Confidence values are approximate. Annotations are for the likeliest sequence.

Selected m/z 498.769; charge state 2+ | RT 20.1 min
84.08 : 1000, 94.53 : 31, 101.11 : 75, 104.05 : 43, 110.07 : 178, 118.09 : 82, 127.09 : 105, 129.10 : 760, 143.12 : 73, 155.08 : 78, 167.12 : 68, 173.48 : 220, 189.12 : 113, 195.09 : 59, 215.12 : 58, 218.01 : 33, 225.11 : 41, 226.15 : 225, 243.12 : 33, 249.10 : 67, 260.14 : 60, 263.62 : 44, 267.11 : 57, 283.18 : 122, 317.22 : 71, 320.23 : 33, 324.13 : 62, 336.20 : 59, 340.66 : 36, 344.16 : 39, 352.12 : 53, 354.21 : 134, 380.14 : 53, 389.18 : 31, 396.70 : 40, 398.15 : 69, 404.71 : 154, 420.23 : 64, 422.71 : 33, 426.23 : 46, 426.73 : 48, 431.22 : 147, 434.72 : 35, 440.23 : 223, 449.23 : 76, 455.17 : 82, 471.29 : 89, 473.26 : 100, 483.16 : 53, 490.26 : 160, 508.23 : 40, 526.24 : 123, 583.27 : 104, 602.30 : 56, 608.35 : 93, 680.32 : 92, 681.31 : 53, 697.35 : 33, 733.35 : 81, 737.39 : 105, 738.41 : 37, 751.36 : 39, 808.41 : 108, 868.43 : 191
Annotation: 118.09: y1, 189.12: y2, 317.22: y3, 471.29: y5, 608.35: y6, 737.39: y7, 868.43: y8, 434.72: y8++, 260.14: b2, 389.18: b3, 526.24: b4, 263.62: b4++, 583.27: b5, 680.32: b6, 340.66: b6++, 808.41: b7, 404.71: b7++, 440.23: b8++, 243.12: b2-NH3, 508.23: b4-H2O, 431.22: b8-H2O++, 101.11: a1, 490.26: precursor-NH3++, 283.18: GPK internal, 324.13: EHG internal, 354.21: GPKA internal, 380.14: MEH-H2O internal, 398.15: MEH internal, 420.23: HGPK internal, 455.17: MEHG internal, 84.08: imm K-NH3, 104.05: imm M, 110.07: imm H
Candidates:
- KMEHGPKAV, 99%
Modified residues: none
Chemical formula: C43H73N13O12S
Cleavages seen: 8 of 8
Protein: Serum response factor-binding protein 1 (SRFBP1, Q8NEF9)
Residues: 190-198
Organism: Homo sapiens
Precursor neutral mass: 995.523 Da

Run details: Origin (species): Homo sapiens. Sample details: run type: fraction series; strain: SK-N-MC expressing HLA-A*02:01; material: cells; health: Ewing sarcoma; treatment: interferon gamma; dose: 100 IU/mL; time: 24 h; extract: HLA class I peptides (bb7.2 immunoprecipitation); fraction: 8. Was there a digestion step? No, the peptides were measured without protease treatment. MS instrument: Orbitrap Fusion | fragmentation: HCD.